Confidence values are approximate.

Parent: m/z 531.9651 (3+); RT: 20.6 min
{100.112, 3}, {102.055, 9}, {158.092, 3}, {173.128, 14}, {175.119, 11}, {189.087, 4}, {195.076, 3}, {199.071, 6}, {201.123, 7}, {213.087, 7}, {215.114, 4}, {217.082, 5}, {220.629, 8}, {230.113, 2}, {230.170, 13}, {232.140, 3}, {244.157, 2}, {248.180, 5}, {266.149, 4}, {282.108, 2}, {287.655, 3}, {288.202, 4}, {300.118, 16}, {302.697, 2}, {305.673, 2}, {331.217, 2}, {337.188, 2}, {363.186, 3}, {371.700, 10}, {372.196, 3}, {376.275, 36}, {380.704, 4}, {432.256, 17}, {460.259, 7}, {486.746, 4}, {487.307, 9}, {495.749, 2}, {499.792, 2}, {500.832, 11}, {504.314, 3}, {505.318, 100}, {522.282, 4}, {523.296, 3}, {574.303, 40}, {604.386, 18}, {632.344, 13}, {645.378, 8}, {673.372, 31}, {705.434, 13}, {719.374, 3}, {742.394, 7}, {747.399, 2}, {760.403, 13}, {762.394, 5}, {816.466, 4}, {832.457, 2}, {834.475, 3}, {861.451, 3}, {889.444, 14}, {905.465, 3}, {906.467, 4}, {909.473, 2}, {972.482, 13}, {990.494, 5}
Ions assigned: {"376.28": "y1 +K(+229.16)", "505.32": "y2 +E", "604.39": "y3 +V", "302.70": "y3^2", "705.43": "y4 +T", "834.48": "y5 +E", "331.22": "b1 +(+229.16)-T", "460.26": "b2 +E", "574.30": "b3 +N", "673.37": "b4 +V", "760.40": "b5 +S", "889.44": "b6 +E", "990.49": "b7 +T", "487.31": "y2-18", "244.16": "y2-18^2", "816.47": "y5-18", "742.39": "b5-18", "972.48": "b7-18", "645.38": "a4", "861.45": "a6", "173.13": "int(TV-28)", "189.09": "int(SE-28)", "199.07": "int(SE-18)", "201.12": "int(TV)", "217.08": "int(SE)", "102.06": "imm(E)", "230.17": "cleaved tag"}
ID: (+229.16)-TENVSETVEK(+229.16) - 0.99
Modified residues: a TMT 6/10/11-plex tag on the N-terminus and a TMT 6/10/11-plex tag on K10; Monoisotopic mass: 1592.8663 Da; Intensity explained: 68%; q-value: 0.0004; Organism: Oceanidesulfovibrio marinus; Specificity: one end was not made by the enzyme; Residues the ladder does not order: none

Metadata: Source organism: Oceanidesulfovibrio marinus. The peptides result from digestion with trypsin. The instrument in this experiment was Q Exactive Plus; ions were fragmented by HCD.